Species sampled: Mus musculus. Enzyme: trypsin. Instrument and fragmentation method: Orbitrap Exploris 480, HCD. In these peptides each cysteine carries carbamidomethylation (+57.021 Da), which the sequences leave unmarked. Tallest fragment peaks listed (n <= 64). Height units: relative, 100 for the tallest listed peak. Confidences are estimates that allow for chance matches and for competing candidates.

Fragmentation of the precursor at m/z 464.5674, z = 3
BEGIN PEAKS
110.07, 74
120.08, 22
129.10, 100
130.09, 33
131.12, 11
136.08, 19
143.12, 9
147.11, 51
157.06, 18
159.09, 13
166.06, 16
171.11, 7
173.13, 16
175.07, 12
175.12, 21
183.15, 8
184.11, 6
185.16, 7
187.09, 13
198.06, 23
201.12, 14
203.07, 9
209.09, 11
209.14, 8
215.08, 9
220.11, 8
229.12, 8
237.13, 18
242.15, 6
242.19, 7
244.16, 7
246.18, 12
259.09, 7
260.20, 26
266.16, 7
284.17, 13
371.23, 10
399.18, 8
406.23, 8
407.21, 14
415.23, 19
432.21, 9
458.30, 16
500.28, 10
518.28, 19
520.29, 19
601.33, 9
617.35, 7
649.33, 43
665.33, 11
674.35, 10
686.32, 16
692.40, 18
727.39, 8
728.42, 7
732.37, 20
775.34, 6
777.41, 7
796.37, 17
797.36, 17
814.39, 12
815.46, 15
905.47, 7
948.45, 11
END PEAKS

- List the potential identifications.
  SDLKEDSVEELK (near certain)

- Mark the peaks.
  y1	147.11
y2	260.20
y4	518.28
y5	617.35
y8	948.45
b2	203.07
b7	775.34
y1-H2O	129.10
y1-NH3	130.09
y2-H2O	242.19
y3-H2O	371.23
y4-H2O	500.28
a2	175.07
Further peaks fit a co-eluting peptide: MM(ox)EIMTR, 2+, precursor 464.21. Ions: y1 175.12, y3 407.21, y4 520.29, y5 649.33, y6 796.37